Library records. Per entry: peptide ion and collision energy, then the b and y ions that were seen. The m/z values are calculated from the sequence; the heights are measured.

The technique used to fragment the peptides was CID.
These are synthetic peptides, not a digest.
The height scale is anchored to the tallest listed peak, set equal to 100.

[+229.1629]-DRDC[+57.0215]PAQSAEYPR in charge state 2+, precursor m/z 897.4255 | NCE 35
272.172=5 y2
345.197=10 b1
425.706=2 y7++
435.235=38 y3
501.298=11 b2
536.756=4 b7++
564.278=3 y4
580.272=5 b8++
616.325=53 b3
635.315=5 y5
680.312=29 b10++
722.347=7 y6
725.331=93 y12++
761.843=10 b11++
776.356=5 b4
810.370=12 b12++
850.405=4 y7
873.409=2 b5
921.442=3 y8
944.446=4 b6
1018.495=28 y9
1072.504=7 b7
1159.536=3 b8
1178.526=100 y10
1230.573=5 b9
1293.553=19 y11
1359.616=46 b10
1449.654=3 y12
1522.679=11 b11
1619.732=6 b12

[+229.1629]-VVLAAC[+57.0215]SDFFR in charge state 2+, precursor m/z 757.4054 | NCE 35
322.187=2 y2
329.239=46 b1
416.176=1 y6++
428.307=50 b2
451.695=1 y7++
469.256=100 y3
541.391=45 b3
584.283=5 y4
612.428=45 b4
671.315=8 y5
683.465=31 b5
831.345=17 y6
843.496=11 b6
902.383=32 y7
930.528=4 b7
973.420=52 y8
1045.555=97 b8
1086.504=55 y9
1185.572=78 y10
1192.623=14 b9
1339.692=8 b10

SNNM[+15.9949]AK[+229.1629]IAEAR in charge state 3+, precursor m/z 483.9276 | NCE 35
175.119=3 y1
202.082=8 b2
246.156=19 y2
316.125=2 b3
375.199=19 y3
446.236=100 y4
458.793=32 y6++
463.161=29 b4
494.311=64 y7++
502.773=20 b7++
534.198=4 b5
538.292=11 b8++
559.320=41 y5
567.829=33 y8++
602.813=16 b9++
624.850=56 y9++
638.332=2 b10++

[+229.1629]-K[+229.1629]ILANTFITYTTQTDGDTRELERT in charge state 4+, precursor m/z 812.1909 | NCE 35
276.167=4 y2
294.218=4 b1++
350.760=10 b2++
402.222=24 y6++
405.209=2 y3
407.302=21 b3++
442.820=13 b4++
452.746=100 y7++
499.842=23 b5++
507.910=4 y13+++
510.259=1 y8++
518.293=7 y4
538.770=74 y9++
541.592=18 y14+++
550.366=31 b6++
587.428=9 b1
596.284=5 y10++
623.900=35 b7++
629.629=10 y16+++
647.336=10 y5
667.324=1 y17+++
680.442=51 b8++
700.512=6 b2
710.837=6 y12++
716.347=3 y18+++
730.966=20 b9++
750.029=2 y19+++
761.361=14 y13++
803.437=2 y6
813.596=3 b3
849.417=1 y22+++
863.021=10 b11++
867.143=5 b19+++
884.633=12 b4
887.112=3 y23+++
893.416=15 y15++
904.485=18 y7
910.157=9 b20+++
913.545=5 b12++
943.940=49 y16++
947.851=3 b21+++
977.574=3 b13++
990.866=10 b22+++
998.676=7 b5
1000.482=36 y17++
1019.512=3 y8
1028.098=4 b14++
1042.899=2 b23+++
1074.016=23 y18++
1076.533=16 y9
1085.612=44 b15++
1099.724=4 b6
1124.540=10 y19++
1171.636=27 b17++
1181.562=13 y20++
1217.080=15 y21++
1246.792=7 b7
1273.622=7 y22++
1330.164=3 y23++
1359.876=9 b8
1460.924=3 b9
1623.987=2 b10
1725.035=1 b11

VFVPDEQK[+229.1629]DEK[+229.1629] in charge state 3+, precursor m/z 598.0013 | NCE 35
247.144=12 b2
346.213=7 b3
376.276=3 y1
489.305=2 y4++
505.318=1 y2
553.335=3 y5++
586.829=4 b8++
617.856=3 y6++
620.345=2 y3
644.343=2 b9++
675.369=2 y7++
708.864=3 b10++
723.896=100 y8++
773.430=9 y9++

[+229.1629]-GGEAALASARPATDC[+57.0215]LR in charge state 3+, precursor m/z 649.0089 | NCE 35
288.203=1 y2
416.703=4 y7++
448.234=57 y3
473.256=10 b3
494.753=2 y8++
530.272=4 y9++
544.293=10 b4
557.314=45 b10++
563.261=2 y4
573.788=2 y10++
605.841=6 b11++
609.306=5 y11++
615.330=32 b5
641.359=4 b12++
664.308=4 y5
665.848=4 y12++
691.883=5 b13++
701.367=9 y13++
728.414=18 b6
735.345=6 y6
736.886=13 y14++
749.397=100 b14++
799.451=12 b7
801.407=4 y15++
829.412=18 b15++
829.918=18 y16++
832.398=39 y7
885.954=22 b16++
886.483=27 b8
957.520=2 b9

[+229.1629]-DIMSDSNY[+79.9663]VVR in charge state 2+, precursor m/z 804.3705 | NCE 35
274.187=2 y2
345.197=38 b1
373.256=3 y3
458.281=24 b2
589.322=29 b3
616.285=5 y4
632.276=3 y10++
676.354=14 b4
730.328=5 y5
791.381=83 b5
817.360=100 y6
878.413=6 b6
932.387=10 y7
992.456=9 b7
1019.419=25 y8
1150.460=24 y9
1235.485=8 b8
1263.544=27 y10
1334.554=10 b9
1433.622=13 b10

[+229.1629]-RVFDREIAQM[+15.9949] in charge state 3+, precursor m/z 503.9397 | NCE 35
374.221=100 b4++
439.705=75 y7++
452.272=12 b5++
516.793=25 b6++
573.335=25 b7++
608.854=38 b8++
672.883=88 b9++
763.377=25 y6

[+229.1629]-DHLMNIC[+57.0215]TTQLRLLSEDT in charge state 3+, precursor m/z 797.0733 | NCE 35
345.197=2 b1
364.135=1 y3
420.715=9 b5++
451.167=5 y4
477.257=7 b6++
482.256=2 b2
557.273=6 b7++
564.251=1 y5
595.340=2 b3
607.797=2 b8++
658.320=3 b9++
677.335=3 y6
718.856=6 y12++
722.350=14 b10++
726.381=3 b4
775.398=2 y13++
778.892=13 b11++
833.436=8 y7
840.424=2 b5
856.942=17 b12++
913.484=17 b13++
946.520=6 y8
953.508=4 b6
954.482=2 y16++
970.026=100 b14++
1013.542=15 b15++
1074.579=2 y9
1078.064=19 b16++
1135.577=4 b17++
1175.627=2 y10
1276.674=2 y11
1436.705=2 y12

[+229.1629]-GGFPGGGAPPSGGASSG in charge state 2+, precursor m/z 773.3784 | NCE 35
344.213=1 b2
435.183=1 y6
491.282=13 b3
619.268=2 y8
645.356=2 b5
702.377=3 b6
716.321=72 y9
787.358=1 y10
830.436=100 b8
844.380=2 y11
901.401=1 y12
927.489=2 b9
1055.475=14 y14
1111.573=4 b11
1168.595=1 b12
1296.653=3 b14